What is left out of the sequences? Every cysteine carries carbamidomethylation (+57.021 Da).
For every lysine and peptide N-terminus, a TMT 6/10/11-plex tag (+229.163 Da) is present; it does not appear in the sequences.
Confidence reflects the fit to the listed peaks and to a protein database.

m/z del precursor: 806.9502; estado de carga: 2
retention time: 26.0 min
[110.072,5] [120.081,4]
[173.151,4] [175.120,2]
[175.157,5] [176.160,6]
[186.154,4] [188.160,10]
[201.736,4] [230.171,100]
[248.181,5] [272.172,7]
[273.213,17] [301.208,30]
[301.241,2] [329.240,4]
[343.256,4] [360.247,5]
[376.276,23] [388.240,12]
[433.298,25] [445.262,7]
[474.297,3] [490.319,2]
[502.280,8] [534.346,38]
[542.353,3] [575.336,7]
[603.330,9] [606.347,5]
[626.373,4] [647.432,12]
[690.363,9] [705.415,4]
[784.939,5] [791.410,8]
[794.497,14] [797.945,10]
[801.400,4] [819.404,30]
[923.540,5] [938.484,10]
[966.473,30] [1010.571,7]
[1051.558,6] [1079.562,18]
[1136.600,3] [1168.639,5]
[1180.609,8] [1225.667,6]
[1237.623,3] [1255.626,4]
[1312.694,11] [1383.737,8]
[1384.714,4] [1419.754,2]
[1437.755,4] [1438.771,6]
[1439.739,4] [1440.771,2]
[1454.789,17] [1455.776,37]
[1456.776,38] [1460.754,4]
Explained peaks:
| m/z | ion |
|---|---|
| 376.276 | y1 +K |
| 433.298 | y2 +G |
| 534.346 | y3 +T |
| 647.432 | y4 +I |
| 794.497 | y5 +F |
| 923.540 | y6 +E |
| 1010.571 | y7 +S |
| 1168.639 | y9 +GT |
| 1225.667 | y10 +G |
| 1312.694 | y11 +S |
| 301.208 | b1 +A |
| 388.240 | b2 +S |
| 445.262 | b3 +G |
| 502.280 | b4 +G |
| 603.330 | b5 +T |
| 690.363 | b6 +S |
| 819.404 | b7 +E |
| 966.473 | b8 +F |
| 1079.562 | b9 +I |
| 1180.609 | b10 +T |
| 1237.623 | b11 +G |
| 801.400 | b7-H2O |
| 273.213 | a1 |
| 360.247 | a2 |
| 575.336 | a5 |
| 791.410 | a7 |
| 938.484 | a8 |
| 1051.558 | a9 |
| 797.945 | precursor-H2O++ |
| 120.081 | Imm-F |
| 230.171 | whole tag |
Candidate: ASGGTSEFITGK
Reliability: 0.99
Competing matches: none
Monoisotopic mass: 1611.8874 Da | Mass error: -1.0 ppm | Explained intensity: 68% | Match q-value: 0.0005 | Species: Homo sapiens | Measured neutral mass: 1611.886 Da

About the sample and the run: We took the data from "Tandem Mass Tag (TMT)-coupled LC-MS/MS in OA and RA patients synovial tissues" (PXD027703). The sample was obtained from Homo sapiens. Synovial tissue lysed in SDT buffer (SDS, Tris, DTT), trypsin digestion, TMT labelling, high pH reversed-phase fractionation into fractions, LC-MS/MS on Q Exactive. Sample details: run type: fraction series; material: synovial tissue; mixed groups: rheumatoid arthritis pools and osteoarthritis pools; extract: high pH reversed-phase peptide fraction. Proteolysis was carried out with trypsin. Acquisition details: instrument Q Exactive, fragmentation HCD.